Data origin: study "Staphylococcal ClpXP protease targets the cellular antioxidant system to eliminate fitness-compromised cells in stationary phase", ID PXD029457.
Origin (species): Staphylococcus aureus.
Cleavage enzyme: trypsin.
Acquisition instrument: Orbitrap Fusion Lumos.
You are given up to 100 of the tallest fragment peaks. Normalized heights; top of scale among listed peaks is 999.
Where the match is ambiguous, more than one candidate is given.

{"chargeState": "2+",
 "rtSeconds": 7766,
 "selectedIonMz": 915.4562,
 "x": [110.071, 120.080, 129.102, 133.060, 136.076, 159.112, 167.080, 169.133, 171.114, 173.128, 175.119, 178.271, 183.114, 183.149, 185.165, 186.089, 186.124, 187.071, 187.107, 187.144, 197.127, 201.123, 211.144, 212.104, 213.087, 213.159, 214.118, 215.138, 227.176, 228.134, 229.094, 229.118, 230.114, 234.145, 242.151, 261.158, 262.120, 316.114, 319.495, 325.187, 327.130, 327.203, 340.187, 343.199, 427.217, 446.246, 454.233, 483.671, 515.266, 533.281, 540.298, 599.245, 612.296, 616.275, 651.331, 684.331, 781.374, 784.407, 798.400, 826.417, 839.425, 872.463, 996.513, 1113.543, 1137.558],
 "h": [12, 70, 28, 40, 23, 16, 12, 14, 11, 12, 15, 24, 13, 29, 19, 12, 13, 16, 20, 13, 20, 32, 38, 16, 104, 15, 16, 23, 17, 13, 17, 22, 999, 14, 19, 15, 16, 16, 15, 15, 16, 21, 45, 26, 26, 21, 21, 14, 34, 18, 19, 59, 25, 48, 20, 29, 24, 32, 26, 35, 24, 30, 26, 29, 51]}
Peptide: ASQTNNPLESLFGGAIPN
Confidence: fairly confident
Modifications: none | Calculated mass: 1828.8955 Da | Intensity explained: 68% | Backbone bonds with an ion: 5 of 17 | Protein: ATP-dependent protease ATPase subunit HslU (hslU, P63796) | Species: Staphylococcus aureus | Neutral mass: 1828.898 Da | Cleavage: one end was not made by the enzyme
Labelled peaks:
120.080  Imm-F
133.060  y1
173.128  int. SL-CO
183.114  int. SL-H2O
183.149  int. PL-CO
186.089  int. GGA
201.123  int. SL
211.144  int. PL
212.104  y2-H2O
213.087  y2-NH3
229.094  int. NN
230.114  y2
242.151  int. GAI
262.120  int. FGG
325.187  y3-H2O
340.187  int. PLE
343.199  y3
427.217  int. PLES
454.233  y5-NH3
599.245  b6-NH3
616.275  b6
826.417  b8
1137.558  b11-H2O